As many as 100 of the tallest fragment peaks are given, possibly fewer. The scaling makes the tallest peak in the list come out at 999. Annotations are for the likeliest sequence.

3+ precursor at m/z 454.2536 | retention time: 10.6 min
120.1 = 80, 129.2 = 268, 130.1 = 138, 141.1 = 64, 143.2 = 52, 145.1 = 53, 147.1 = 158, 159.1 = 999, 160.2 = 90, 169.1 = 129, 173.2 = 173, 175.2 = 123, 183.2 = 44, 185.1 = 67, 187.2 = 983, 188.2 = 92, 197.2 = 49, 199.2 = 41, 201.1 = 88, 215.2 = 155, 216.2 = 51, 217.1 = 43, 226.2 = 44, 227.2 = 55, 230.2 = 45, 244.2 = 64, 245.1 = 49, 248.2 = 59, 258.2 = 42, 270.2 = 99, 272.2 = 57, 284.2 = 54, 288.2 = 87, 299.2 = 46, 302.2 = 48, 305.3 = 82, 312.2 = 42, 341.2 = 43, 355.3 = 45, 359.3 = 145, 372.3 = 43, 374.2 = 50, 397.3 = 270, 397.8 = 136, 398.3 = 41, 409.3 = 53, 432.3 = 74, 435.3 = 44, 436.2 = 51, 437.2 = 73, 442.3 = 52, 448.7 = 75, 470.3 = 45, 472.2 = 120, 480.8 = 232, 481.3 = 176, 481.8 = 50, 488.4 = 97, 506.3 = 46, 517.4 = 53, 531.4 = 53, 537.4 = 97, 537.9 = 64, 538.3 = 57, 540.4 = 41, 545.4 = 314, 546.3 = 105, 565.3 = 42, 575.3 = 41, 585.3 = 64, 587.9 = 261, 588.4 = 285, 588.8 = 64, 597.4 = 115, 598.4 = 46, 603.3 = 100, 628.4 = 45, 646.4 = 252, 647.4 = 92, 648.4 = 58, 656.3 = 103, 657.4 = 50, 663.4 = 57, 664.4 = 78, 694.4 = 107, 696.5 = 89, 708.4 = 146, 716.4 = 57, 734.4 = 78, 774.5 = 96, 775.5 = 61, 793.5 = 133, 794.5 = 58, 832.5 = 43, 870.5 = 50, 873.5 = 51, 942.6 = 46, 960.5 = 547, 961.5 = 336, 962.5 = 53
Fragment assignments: 129.2 (y1-18); 147.1 (y1); 159.1 (a2); 169.1 (b2-18); 187.2 (b2); 248.2 (y2); 270.2 (b3-18); 288.2 (b3); 305.3 (y3); 470.3 (b5-18); 480.8 (y9^2); 488.4 (b5); 517.4 (y5); 537.4 (y10^2); 587.9 (y11^2); 774.5 (y7); 775.5 (y7 13C); 873.5 (y8); 960.5 (y9); 961.5 (y9 13C)
Top candidate: SVTISVTRPDGTK
Chance of being right: 99%
Close rivals: none close
Modifications: none
Precursor error: +2.3 ppm
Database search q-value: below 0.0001
Source protein: LTD domain-containing protein (Nmar_0616, A9A383)
Protein positions: 646-658
Species: Nitrosopumilus maritimus
Precursor neutral mass: 1359.739 Da

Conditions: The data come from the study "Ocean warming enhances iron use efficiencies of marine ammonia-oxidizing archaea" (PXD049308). Species sampled: Nitrosopumilus maritimus SCM1. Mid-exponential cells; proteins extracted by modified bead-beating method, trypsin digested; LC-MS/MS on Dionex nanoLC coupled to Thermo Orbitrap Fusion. Sample conditions: strain: SCM1; material: whole cells; medium: trace metal clean medium with 1 mM ammonia. Protease used: trypsin. Instrument = Orbitrap Fusion. MS2 resolution: low (0.5 m/z tolerance).